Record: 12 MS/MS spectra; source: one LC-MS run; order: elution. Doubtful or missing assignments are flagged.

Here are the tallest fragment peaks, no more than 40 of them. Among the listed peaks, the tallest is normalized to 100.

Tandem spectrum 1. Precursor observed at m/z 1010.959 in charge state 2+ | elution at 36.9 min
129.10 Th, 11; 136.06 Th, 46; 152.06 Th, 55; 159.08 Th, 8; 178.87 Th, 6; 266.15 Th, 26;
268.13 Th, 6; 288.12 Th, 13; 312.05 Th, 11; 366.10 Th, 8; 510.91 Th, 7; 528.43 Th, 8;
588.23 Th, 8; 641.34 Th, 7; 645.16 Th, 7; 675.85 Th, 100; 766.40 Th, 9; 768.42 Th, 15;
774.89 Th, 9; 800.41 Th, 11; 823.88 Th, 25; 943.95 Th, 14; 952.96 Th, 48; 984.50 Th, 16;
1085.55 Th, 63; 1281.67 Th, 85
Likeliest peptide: SAESPTS(+79.97)PVTSETGSTFKK
Estimated confidence: strong, 85%
Could also be: none of these - very weak, 15%
Chemical formula: C82H134N21O36P; Theoretical neutral mass: 2019.9038 Da; Share of listed intensity explained: 58%; Backbone bonds with an ion: 7 of 18; Source protein: A-kinase anchor protein 12 (AKAP12, Q02952); Observed mass: 2019.903 Da
Annotated peaks: y(1)-H2O (129.10) | b(2) (159.08) | b(3) (288.12) | internal PTS(+79.97) (366.10) | y(12) 2+ (641.34) | y(13)-H3PO4 2+ (675.85) | y(7) (768.42) | y(15)-H3PO4 2+ (774.89) | y(15) 2+ (823.88) | y(9) (984.50) | y(10) (1085.55) | y(12) (1281.67)

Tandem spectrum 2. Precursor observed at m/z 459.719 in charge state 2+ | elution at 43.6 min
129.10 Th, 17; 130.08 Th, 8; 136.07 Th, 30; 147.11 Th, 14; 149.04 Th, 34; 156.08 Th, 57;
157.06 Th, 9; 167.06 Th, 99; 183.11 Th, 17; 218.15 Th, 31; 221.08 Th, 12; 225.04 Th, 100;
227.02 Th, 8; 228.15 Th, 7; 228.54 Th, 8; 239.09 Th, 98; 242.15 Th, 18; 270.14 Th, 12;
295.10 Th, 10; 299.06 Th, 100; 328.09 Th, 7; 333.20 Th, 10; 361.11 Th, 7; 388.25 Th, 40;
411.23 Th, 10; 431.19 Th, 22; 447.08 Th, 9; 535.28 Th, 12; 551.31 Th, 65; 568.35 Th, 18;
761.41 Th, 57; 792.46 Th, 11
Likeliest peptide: not identified
Observed mass: 917.423 Da

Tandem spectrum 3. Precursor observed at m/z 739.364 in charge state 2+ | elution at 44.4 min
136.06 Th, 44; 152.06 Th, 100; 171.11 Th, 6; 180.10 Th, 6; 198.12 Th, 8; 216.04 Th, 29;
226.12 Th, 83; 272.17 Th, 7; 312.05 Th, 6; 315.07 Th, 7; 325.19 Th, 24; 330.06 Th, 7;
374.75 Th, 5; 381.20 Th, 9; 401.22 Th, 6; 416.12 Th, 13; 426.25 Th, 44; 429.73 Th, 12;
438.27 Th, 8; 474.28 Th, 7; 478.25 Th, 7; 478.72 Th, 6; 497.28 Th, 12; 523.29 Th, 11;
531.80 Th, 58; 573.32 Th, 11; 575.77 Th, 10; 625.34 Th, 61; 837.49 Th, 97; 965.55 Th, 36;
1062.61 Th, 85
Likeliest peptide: YAT(+79.97)PQVIQAPGPR
Estimated confidence: weak, 55%
Could also be: Y(+79.97)ATPQVIQAPGPR - weak, 45%
The doubt is over which residue is modified.
Source protein: Activated CDC42 kinase 1 (TNK2, Q07912); Observed mass: 1476.713 Da
Annotated peaks (best match): internal PQ-CO (198.12) | internal PQ (226.12) | y(2) (272.17) | internal PQV (325.19) | b(3) (416.12) | y(4) (426.25) | internal PQVI (438.27) | y(5) (497.28) | y(10)-NH3 2+ (523.29) | y(10) 2+ (531.80) | y(11)-H3PO4 2+ (573.32) | y(6) (625.34) | y(8) (837.49) | y(9) (965.55) | y(10) (1062.61)

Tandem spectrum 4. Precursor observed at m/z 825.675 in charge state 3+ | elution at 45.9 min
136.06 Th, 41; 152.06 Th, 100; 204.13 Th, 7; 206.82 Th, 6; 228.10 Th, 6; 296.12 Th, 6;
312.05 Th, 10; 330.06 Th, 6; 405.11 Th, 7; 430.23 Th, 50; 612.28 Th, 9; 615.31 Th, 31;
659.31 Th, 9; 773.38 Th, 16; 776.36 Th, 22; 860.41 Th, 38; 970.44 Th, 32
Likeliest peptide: TGSPSSSASAC(+57.02)S(+79.97)PGGMLSSAGGAPEGK
Estimated confidence: very weak, 20%
Could also be: TGS(+79.97)PSSSASAC(+57.02)SPGGMLSSAGGAPEGK - very weak, 20%; none of these - weak, 60%
The doubt is over which residue is modified.
Observed mass: 2474.003 Da
Annotated peaks (best match): y(2) (204.13) | b(3)-H2O (228.10) | y(4) (430.23) | y(7) (615.31) | y(9) (773.38) | y(10) (860.41)

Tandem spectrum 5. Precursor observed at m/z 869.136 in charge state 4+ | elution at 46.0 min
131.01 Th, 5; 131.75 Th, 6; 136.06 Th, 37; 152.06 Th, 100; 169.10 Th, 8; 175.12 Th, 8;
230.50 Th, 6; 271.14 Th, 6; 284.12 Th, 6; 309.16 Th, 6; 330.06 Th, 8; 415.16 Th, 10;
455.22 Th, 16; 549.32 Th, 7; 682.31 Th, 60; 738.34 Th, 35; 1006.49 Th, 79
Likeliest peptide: GGQGDPAVPTQQPADPSTPEQQNS(+79.97)PSGSEQFVR
Estimated confidence: very weak, 30%
Could also be: GGQGDPAVPTQQPADPST(+79.97)PEQQNSPSGSEQFVR - very weak, 15%; GGQGDPAVPTQQPADPS(+79.97)TPEQQNSPSGSEQFVR - very weak, 5%; none of these - weak, 50%
The doubt is over which residue is modified.
Observed mass: 3472.515 Da
Annotated peaks (best match): internal PA (169.10) | y(1) (175.12) | internal DPA (284.12) | b(5) (415.16) | y(8) 2+ (455.22) | y(4) (549.32) | b(8) (682.31) | y(9) (1006.49)

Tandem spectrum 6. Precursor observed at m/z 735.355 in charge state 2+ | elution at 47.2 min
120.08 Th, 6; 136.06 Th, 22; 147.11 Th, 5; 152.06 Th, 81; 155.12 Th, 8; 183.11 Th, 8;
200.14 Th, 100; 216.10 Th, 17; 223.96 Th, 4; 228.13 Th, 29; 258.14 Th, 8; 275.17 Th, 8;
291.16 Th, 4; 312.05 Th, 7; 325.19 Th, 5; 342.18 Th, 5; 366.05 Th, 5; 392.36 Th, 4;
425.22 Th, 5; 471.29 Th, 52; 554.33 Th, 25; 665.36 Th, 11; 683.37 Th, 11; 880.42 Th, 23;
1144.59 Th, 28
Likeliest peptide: NINTFVET(+79.97)PVQK
Estimated confidence: very strong, 99%
Chemical formula: C62H101N16O23P; Theoretical neutral mass: 1468.6963 Da; Share of listed intensity explained: 68%; Backbone bonds with an ion: 6 of 11; Source protein: Proliferation marker protein Ki-67 (MKI67, P46013); Observed mass: 1468.695 Da
Annotated peaks: imm. F (120.08) | y(1) (147.11) | a(2) (200.14) | internal NT (216.10) | b(2) (228.13) | y(2)-NH3 (258.14) | y(2) (275.17) | internal PVQ (325.19) | b(3) (342.18) | b(4)-H2O (425.22) | y(4) (471.29) | y(5)-H3PO4 (554.33) | y(6)-H3PO4 (683.37) | y(7) (880.42) | y(10)-H3PO4 (1144.59)

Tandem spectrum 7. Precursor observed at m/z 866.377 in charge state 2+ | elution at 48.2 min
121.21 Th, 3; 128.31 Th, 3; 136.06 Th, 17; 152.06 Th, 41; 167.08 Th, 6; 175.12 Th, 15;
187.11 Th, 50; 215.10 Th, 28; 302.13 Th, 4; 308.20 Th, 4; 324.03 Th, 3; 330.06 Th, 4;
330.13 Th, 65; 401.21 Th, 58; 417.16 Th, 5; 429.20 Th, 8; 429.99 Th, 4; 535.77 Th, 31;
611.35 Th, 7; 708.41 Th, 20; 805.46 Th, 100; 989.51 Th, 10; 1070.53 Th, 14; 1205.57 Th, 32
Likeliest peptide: DVDVSEDS(+79.97)PPPLPER
Estimated confidence: strong, 95%
Could also be: DVDVS(+79.97)EDSPPPLPER - very weak, 5%
The doubt is over which residue is modified.
Chemical formula: C70H111N18O31P; Theoretical neutral mass: 1730.7400 Da; Share of listed intensity explained: 75%; Backbone bonds with an ion: 8 of 14; Source protein: Tyrosine-protein phosphatase non-receptor type 12 (PTPN12, Q05209); Observed mass: 1730.739 Da
Annotated peaks (best match): y(1) (175.12) | a(2) (187.11) | b(2) (215.10) | a(3) (302.13) | internal PPL (308.20) | b(3) (330.13) | y(3) (401.21) | b(4) (429.20) | y(5) (611.35) | y(6) (708.41) | y(7) (805.46) | y(9)-H3PO4 (989.51) | y(11)-H3PO4 (1205.57)

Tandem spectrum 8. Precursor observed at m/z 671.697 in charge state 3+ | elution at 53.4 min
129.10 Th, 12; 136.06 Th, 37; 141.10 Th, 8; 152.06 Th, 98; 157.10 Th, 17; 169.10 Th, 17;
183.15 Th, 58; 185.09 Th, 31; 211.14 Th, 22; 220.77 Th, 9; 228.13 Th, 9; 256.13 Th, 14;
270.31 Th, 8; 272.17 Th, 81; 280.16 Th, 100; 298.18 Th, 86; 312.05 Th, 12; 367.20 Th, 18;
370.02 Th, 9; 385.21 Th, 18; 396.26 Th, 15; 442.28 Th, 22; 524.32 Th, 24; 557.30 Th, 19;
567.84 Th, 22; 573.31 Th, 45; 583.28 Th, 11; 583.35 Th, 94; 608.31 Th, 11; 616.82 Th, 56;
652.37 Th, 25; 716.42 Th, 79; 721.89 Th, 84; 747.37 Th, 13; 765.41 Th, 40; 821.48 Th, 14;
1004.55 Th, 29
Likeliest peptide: VSSPLSPLSPGIKS(+79.97)PTIPR
Estimated confidence: strong, 90%
Chemical formula: C87H150N23O29P; Theoretical neutral mass: 2012.0707 Da; Share of listed intensity explained: 77%; Backbone bonds with an ion: 6 of 18; Source protein: CTTNBP2 N-terminal-like protein (CTTNBP2NL, Q9P2B4); Observed mass: 2012.069 Da
Annotated peaks: internal SP-CO (157.10) | b(2)-H2O (169.10) | internal PL-CO (183.15) | internal SP (185.09) | internal PL (211.14) | b(3)-H2O (256.13) | y(2) (272.17) | internal SPL-H2O (280.16) | internal SPL (298.18) | internal SSPL (385.21) | internal PGIK (396.26) | y(10)-H3PO4 2+ (524.32) | y(11)-H3PO4 2+ (567.84) | y(10) 2+ (573.31) | y(5) (583.35) | y(11)-NH3 2+ (608.31) | y(11) 2+ (616.82) | y(6)-H3PO4 (652.37) | y(14)-H3PO4 2+ (716.42) | y(13) 2+ (721.89) | y(14) 2+ (765.41) | y(16)-H3PO4 2+ (821.48) | b(11)-H2O (1004.55)

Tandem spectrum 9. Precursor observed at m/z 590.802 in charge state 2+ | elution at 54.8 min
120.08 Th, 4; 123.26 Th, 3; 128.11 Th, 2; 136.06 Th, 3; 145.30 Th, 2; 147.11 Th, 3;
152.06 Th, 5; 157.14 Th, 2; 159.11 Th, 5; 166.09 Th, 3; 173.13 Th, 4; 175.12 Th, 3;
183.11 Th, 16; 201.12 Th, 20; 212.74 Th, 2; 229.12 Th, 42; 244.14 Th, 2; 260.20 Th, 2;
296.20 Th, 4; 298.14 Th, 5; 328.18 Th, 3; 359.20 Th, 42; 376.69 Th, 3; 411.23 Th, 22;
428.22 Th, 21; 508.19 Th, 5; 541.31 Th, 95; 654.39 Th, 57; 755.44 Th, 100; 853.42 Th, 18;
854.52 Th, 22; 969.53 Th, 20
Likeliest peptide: LDVTILS(+79.97)PSR
Estimated confidence: very strong, 99%
Chemical formula: C48H86N13O19P; Theoretical neutral mass: 1179.5901 Da; Share of listed intensity explained: 84%; Backbone bonds with an ion: 5 of 9; Source protein: Filamin-B (FLNB, O75369); Observed mass: 1179.589 Da
Annotated peaks: y(1) (175.12) | a(2) (201.12) | b(2) (229.12) | b(3) (328.18) | y(3) (359.20) | y(6) 2+ (376.69) | b(4)-H2O (411.23) | y(4)-H3PO4 (428.22) | y(4)-H2O (508.19) | y(5)-H3PO4 (541.31) | y(6)-H3PO4 (654.39) | y(7)-H3PO4 (755.44) | y(7) (853.42) | y(9)-H3PO4 (969.53)

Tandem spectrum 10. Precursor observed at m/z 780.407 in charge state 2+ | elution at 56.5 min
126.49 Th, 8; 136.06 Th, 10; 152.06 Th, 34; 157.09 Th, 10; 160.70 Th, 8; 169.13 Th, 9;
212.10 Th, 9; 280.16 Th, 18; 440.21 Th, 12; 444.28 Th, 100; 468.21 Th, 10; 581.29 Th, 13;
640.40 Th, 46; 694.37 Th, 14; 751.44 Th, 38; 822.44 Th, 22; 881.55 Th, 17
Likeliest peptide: SDVS(+79.97)PIIQPVPSIK
Estimated confidence: strong, 85%
Could also be: S(+79.97)DVSPIIQPVPSIK - very weak, 5%
The doubt is over which residue is modified.
Chemical formula: C67H115N16O24P; Theoretical neutral mass: 1558.8008 Da; Share of listed intensity explained: 69%; Backbone bonds with an ion: 3 of 13; Source protein: Ubiquitin carboxyl-terminal hydrolase 8 (USP8, P40818); Observed mass: 1558.799 Da
Annotated peaks (best match): y(4) (444.28) | b(5)-H3PO4 (468.21) | b(6)-H3PO4 (581.29) | y(6) (640.40) | b(7)-H3PO4 (694.37) | y(7)-NH3 (751.44) | b(8)-H3PO4 (822.44) | y(8) (881.55)

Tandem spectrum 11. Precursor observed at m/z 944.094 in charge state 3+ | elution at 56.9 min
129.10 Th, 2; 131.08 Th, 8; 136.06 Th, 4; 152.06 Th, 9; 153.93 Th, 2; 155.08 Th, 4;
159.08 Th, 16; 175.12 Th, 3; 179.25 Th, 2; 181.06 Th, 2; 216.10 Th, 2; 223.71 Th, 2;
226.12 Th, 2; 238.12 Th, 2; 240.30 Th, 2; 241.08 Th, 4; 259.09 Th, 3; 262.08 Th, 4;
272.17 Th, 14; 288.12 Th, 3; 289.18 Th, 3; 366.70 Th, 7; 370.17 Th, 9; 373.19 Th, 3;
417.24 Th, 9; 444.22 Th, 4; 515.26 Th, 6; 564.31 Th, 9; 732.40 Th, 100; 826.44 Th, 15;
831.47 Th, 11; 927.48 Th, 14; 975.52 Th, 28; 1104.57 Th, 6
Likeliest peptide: unassigned
Observed mass: 2829.260 Da

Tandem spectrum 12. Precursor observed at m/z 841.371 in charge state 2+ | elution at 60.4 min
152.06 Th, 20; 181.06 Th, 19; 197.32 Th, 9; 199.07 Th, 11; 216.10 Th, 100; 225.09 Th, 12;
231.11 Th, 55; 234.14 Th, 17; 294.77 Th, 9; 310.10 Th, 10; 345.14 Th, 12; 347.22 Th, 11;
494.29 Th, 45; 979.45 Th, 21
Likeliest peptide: SQESDGVEY(+79.97)IFISK
Estimated confidence: moderate, 75%
Could also be: SQES(+79.97)DGVEYIFISK - very weak, 15%
The doubt is over which residue is modified.
Source protein: MAGUK p55 subfamily member 7 (MPP7, Q5T2T1); Observed mass: 1680.727 Da
Annotated peaks (best match): b(2)-NH3 (199.07) | b(2) (216.10) | y(2) (234.14) | b(3) (345.14) | y(3) (347.22) | y(4) (494.29) | y(7) (979.45)

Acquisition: The origin of the sample is Homo sapiens. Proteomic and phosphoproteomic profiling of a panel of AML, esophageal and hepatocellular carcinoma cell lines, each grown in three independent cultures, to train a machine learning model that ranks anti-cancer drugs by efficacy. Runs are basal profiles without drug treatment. Experimental condition: material: cancer cell line. Enzyme: trypsin. Acquisition was done on Q Exactive Plus.